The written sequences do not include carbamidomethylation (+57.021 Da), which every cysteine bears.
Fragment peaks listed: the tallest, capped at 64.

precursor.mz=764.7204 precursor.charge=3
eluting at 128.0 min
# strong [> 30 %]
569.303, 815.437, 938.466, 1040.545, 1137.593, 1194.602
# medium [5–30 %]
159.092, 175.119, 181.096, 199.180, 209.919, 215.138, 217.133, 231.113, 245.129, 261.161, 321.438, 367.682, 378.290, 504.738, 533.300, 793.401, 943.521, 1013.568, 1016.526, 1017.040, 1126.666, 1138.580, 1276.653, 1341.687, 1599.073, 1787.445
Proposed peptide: EEFTSIPFFGPPQPGQTGSIR
ID confidence: good
Runners-up: none found
Formula: C105H154N26O32; Monoisotopic mass: 2291.1222 Da; Precursor error: +7.5 ppm; Matched intensity: 58%; From protein: GPR158/179 extracellular domain-containing protein (MEDL_33437, A0A8S3SHR1); Taxon: Mytilus edulis; Observed mass: 2291.139 Da; Order taken from the database: E1-I6, P7-F8, P12-Q13, P14-Q16, T17-I20
Ion assignments:
mz,ion
175.119,y1+
217.133,int. PF-CO
245.129,int. PF
533.300,y5+
569.303,y11++
793.401,y15++
815.437,y8+
1040.545,y10+
1137.593,y11+
1194.602,y12+
1341.687,y13+

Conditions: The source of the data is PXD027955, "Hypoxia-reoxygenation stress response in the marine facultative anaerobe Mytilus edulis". The sample analysed here came from Mytilus edulis. Recorded for this sample: material: digestive gland mitochondria; extract: phosphoprotein enrichment; treatment: hypoxia-reoxygenation (10 min anoxia, 15 min reoxygenation). Enzymatic digestion was performed using trypsin. Recorded on Q Exactive.